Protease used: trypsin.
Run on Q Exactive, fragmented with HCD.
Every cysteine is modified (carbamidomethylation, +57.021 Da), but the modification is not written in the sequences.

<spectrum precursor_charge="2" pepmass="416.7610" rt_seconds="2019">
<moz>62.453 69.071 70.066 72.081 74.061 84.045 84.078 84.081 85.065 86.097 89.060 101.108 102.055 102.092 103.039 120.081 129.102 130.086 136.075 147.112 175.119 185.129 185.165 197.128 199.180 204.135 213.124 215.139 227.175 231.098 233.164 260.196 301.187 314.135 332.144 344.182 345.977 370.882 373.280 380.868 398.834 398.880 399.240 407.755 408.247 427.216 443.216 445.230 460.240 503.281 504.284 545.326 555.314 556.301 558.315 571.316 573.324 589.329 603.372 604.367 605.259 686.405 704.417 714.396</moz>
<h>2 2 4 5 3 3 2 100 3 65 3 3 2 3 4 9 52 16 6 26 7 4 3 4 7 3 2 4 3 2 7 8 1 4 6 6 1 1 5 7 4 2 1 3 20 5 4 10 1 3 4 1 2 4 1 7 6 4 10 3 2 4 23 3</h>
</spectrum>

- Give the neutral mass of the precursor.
  831.507 Da, found by subtracting 1.00728 from the m/z and multiplying the difference by 2.

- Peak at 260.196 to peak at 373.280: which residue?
  The step is 113.084; leucine or isoleucine (L/I) has residue mass 113.084 and matches it.

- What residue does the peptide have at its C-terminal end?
  Lysine, written K.

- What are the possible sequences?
  KTTELIK (secure, 99%)

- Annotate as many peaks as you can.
  74.061  immonium T
84.045  immonium E-H2O
84.081  immonium K-NH3
86.097  immonium L/I
101.108  a1
102.055  immonium E
129.102  y1-H2O
130.086  y1-NH3
147.112  y1
213.124  b2-NH3
260.196  y2
314.135  int(TTE-H2O)
332.144  int(TTE)
344.182  int(TEL)
373.280  y3
407.755  parent-H2O 2+
408.247  parent-NH3 2+
443.216  b4-NH3
445.230  int(TTEL)
460.240  b4
545.326  a5
555.314  b5-H2O
556.301  b5-NH3
573.324  b5
603.372  y5
686.405  b6
704.417  y6